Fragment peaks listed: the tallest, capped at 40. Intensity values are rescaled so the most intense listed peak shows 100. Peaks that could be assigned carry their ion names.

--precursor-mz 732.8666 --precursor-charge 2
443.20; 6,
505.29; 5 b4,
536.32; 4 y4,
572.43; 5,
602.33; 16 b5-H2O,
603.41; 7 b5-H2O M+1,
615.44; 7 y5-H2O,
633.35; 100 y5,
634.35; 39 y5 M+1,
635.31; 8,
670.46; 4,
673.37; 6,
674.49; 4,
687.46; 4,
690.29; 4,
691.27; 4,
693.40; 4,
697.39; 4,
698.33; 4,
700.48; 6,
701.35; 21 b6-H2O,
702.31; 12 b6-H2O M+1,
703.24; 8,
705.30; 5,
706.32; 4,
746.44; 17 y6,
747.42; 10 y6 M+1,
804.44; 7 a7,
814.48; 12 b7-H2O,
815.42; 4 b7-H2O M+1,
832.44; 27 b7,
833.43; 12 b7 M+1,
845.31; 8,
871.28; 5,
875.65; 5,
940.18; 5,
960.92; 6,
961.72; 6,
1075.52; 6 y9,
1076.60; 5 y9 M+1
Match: EFIDDVLPPEYK
Certainty: 0.99
Calculated monoisotopic mass: 1463.7184 Da | Mass error: +0.2 ppm | Intensity explained: 73% | Cleavages seen: 5 of 11 | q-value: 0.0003 | Source protein: Uncharacterized protein (TCDM_09034, V5BFJ0) | Position in protein: 208-219 | Observed mass: 1463.719 Da | Order taken from the database: E1-I3, D5-V6, P9-K12

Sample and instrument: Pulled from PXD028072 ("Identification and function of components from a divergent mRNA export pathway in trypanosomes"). Biological source: Trypanosoma cruzi Dm28c. The sample: strain: Dm28c; genotype: wild type. The proteins underwent trypsin digestion. Measured on LTQ Orbitrap XL ETD. Fragment m/z values are accurate only to about 0.5.